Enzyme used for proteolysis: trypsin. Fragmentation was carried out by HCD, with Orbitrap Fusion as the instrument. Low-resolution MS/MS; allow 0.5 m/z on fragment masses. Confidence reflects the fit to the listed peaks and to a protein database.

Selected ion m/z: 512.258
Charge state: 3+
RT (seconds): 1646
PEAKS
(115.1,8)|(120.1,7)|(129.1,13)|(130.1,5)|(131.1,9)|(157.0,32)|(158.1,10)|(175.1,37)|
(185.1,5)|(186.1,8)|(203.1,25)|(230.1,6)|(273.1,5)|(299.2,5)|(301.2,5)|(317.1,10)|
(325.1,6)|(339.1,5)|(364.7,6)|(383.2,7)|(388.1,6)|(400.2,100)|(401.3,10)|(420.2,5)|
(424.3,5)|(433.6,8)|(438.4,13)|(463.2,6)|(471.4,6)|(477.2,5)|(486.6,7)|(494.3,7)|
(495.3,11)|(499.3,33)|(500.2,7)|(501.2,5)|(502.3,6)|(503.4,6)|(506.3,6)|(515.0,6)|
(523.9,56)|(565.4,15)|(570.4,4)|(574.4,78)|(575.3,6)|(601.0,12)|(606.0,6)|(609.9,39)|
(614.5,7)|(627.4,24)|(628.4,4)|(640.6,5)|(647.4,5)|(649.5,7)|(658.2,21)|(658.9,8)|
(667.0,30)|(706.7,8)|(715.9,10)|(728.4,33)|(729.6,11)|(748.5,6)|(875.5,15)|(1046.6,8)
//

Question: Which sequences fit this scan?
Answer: SDNATGNFTKVPQR - confident

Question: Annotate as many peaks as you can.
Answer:
| m/z | ion |
|---|---|
| 120.1 | imm(F) |
| 175.1 | y1 |
| 185.1 | b2-H2O |
| 203.1 | b2 |
| 299.2 | b3-H2O |
| 317.1 | b3 |
| 364.7 | y6^2 |
| 388.1 | b4 |
| 400.2 | y3 |
| 401.3 | y3 iso1 |
| 438.4 | y7^2 |
| 495.3 | y8^2 |
| 499.3 | y4 |
| 500.2 | y4 iso1 |
| 523.9 | y9^2 |
| 565.4 | y10-H2O^2 |
| 574.4 | y10^2 |
| 601.0 | y11-H2O^2 |
| 609.9 | y11^2 |
| 627.4 | y5 |
| 628.4 | y5 iso1 |
| 667.0 | y12^2 |
| 728.4 | y6 |
| 729.6 | y6 iso1 |
| 875.5 | y7 |
| 1046.6 | y9 |

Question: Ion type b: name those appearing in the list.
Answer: b2, b3 and b4.

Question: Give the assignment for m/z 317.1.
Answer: m/z 317.1 is labelled b3, which refers to the first 3 residues (SDN), charge 1+.

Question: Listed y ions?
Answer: y1, y3, y4, y5, y6, y7, y8, y9, y10, y11 and y12.